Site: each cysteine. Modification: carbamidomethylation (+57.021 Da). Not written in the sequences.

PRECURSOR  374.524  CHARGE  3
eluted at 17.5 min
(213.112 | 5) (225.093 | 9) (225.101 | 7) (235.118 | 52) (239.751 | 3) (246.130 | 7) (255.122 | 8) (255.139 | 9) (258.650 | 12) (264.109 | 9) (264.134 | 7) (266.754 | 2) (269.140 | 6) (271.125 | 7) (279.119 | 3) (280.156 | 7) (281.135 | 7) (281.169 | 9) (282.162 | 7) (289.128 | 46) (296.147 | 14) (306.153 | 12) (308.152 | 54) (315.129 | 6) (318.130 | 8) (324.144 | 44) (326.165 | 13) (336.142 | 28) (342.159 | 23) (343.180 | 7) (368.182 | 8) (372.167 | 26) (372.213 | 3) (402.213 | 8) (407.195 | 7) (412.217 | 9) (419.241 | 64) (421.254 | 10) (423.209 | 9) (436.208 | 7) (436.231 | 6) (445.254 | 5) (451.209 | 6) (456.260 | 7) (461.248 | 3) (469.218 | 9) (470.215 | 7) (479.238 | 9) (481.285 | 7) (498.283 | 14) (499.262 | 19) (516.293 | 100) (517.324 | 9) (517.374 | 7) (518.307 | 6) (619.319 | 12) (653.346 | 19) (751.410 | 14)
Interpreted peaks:
306.153  y2 +MR
419.241  y3 +I
516.293  y4 +P
258.650  y4^2
653.346  y5 +H
225.101  b2 +HS
372.167  b3 +F
469.218  b4 +P
235.118  b4^2
289.128  y2-NH3
402.213  y3-NH3
498.283  y4-H2O
499.262  y4-NH3
451.209  b4-H2O
445.254  int. PHPI
479.238  int. FPHP
Assignment: HSFPHPIMR
Conf.: confident, 98%
Modified residues: none
Molecular formula: C51H76N16O11S
Calculated mass: 1120.5600 Da
Bonds covered: 6 of 8
From protein: Prothrombin (f2, A0A8C9Y2Z2)
Residues: 148-156
Measured neutral mass: 1120.550 Da

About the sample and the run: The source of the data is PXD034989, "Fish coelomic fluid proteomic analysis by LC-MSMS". The proteins were cleaved with trypsin. Instrument for these spectra: timsTOF Pro.